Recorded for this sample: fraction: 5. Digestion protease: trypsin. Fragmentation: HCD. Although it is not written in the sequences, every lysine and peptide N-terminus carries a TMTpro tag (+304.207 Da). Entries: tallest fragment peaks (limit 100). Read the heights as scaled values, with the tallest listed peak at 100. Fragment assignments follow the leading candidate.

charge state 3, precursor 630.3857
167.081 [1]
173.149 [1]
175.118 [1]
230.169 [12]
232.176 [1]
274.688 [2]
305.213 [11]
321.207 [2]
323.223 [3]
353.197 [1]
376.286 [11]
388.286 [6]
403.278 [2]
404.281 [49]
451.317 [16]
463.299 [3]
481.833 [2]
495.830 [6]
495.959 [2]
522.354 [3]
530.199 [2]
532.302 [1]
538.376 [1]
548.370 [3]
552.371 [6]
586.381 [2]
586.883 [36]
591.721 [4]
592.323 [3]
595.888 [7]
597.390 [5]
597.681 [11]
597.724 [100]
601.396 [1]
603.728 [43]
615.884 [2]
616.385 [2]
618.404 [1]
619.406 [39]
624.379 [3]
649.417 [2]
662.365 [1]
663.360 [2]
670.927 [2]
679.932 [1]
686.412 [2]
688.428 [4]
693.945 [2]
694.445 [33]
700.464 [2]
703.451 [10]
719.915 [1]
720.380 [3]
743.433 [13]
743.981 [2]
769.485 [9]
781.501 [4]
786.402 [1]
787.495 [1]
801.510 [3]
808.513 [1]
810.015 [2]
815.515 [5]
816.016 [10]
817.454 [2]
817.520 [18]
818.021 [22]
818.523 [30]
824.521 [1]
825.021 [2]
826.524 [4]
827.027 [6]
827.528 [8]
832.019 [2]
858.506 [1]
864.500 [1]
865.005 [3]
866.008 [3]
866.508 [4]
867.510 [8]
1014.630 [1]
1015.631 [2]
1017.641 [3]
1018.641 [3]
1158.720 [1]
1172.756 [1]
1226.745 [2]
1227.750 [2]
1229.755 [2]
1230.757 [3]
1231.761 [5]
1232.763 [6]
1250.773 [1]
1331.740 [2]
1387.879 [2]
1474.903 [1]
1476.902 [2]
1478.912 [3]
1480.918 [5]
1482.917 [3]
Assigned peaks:
m/z 451.317: y1+
m/z 522.354: y2+
m/z 619.406: y3+
m/z 786.402: y4+
m/z 743.433: y8++
m/z 495.959: y8+++
m/z 404.281: b1+
m/z 495.830: b4++
m/z 552.371: b5++
m/z 719.915: b8++
m/z 601.396: y3-H2O+
m/z 688.428: y4-H3PO4+
m/z 801.510: y5-H3PO4+
m/z 1387.879: y8-H3PO4+
m/z 694.445: y8-H3PO4++
m/z 1172.756: b6-H3PO4+
m/z 586.883: b6-H3PO4++
m/z 670.927: b8-H3PO4++
m/z 376.286: a1+
m/z 597.724: prec-H3PO4+++
m/z 624.379: prec-H2O+++
m/z 700.464: int PGKL
m/z 305.213: tag ion
Match: VPGKLS(ph)PAK [0.99]
Calculated monoisotopic mass: 1888.1369 Da
Mass error: -0.8 ppm
Bond coverage: 6 of 8
Order not fixed by the main ion series: P2-K4